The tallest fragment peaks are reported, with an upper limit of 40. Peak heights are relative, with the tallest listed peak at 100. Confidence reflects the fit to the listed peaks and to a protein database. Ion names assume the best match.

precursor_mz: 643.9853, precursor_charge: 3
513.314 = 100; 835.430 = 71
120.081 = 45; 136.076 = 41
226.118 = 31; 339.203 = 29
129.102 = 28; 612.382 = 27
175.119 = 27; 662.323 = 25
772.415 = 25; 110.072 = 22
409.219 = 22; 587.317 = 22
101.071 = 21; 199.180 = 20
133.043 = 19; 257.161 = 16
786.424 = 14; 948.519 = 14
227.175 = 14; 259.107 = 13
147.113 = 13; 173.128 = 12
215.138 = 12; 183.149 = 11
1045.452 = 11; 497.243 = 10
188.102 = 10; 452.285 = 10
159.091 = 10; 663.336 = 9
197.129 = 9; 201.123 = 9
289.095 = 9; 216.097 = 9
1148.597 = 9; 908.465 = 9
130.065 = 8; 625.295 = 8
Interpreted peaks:
* 175.119 = y1 +R
* 513.314 = y4 +PQL
* 257.161 = y4^2
* 612.382 = y5 +V
* 772.415 = y6 +C[Carbamidomethyl]
* 227.175 = b2 +II
* 1045.452 = b9
* 199.180 = a2
* 339.203 = int PQL
* 101.071 = imm. Q
* 133.043 = imm. C(cam)
First choice: IILDC[Propionamide]GEDDLC[Carbamidomethyl]VPQLR (35%); or none of these (65%)
Neutral mass: 1928.934 Da

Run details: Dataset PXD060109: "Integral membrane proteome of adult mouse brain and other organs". organism=Mus musculus. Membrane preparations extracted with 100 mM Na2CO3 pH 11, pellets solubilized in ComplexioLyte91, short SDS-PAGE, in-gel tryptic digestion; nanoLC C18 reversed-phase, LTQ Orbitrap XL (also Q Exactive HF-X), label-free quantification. Experimental condition: genotype: wild type; material: spleen; extract: integral membrane fraction (carbonate-extracted); time: adult. Enzyme used for proteolysis: trypsin.